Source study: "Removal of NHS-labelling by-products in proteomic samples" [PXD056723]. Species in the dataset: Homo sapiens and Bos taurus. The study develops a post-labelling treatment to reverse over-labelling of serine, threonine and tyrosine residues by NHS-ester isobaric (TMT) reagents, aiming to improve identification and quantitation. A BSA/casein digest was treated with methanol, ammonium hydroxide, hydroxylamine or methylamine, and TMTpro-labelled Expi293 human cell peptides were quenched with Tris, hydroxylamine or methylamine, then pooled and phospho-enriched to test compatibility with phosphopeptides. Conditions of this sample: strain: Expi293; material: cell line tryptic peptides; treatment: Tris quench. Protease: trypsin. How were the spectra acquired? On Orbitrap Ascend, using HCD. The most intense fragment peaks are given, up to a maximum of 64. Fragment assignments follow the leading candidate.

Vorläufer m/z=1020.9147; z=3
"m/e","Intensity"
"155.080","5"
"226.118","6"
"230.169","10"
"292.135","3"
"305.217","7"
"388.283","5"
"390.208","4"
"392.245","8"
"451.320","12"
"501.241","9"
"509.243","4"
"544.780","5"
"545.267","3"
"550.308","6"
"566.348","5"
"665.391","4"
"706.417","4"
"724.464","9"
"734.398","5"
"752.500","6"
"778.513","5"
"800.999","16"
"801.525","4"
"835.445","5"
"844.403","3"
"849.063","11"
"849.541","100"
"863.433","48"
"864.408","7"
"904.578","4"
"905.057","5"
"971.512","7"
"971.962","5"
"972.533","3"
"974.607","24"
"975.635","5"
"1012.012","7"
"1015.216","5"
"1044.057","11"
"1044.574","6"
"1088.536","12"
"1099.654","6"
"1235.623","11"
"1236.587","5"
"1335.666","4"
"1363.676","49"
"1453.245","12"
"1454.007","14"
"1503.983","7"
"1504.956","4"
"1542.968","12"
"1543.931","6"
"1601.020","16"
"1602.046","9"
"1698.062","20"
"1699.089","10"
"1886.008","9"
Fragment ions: 451.32: y1, 566.35: y2, 778.51: y4, 974.61: y6, 1503.98: y8, 752.50: y8²⁺, 1601.02: y9, 1698.06: y10, 849.54: y10²⁺, 1099.65: y15²⁺, 392.25: b1, 550.31: b3, 734.40: b5, 863.43: b6, 1088.54: b9, 1235.62: b10, 1363.68: b11, 1044.06: b15²⁺, 904.58: y11-H2O²⁺, 905.06: y11-NH3²⁺, 835.45: a6, 155.08: int. GP, 226.12: int. QP, 501.24: int. PGAFQ, 724.46: int. PPPK[TMTpro]
Proposed sequence: [TMTpro]-STGPSEPGAFQPPPK[TMTpro]PVIVDK[TMTpro]
Match probability: 99%
Other possibilities: none found
Modified residues: a TMTpro tag on the N-terminus, a TMTpro tag on K15 and a TMTpro tag on K21 | Formula: C122[13C]21H229N27[15N]6O39 | Error: -8.3 ppm | Explained intensity: 65% | Cleavages seen: 13 of 20 | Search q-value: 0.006 | Source protein: Large ribosomal subunit protein bL19m (MRPL19, P49406) | Residues: 45-65 | Species: Homo sapiens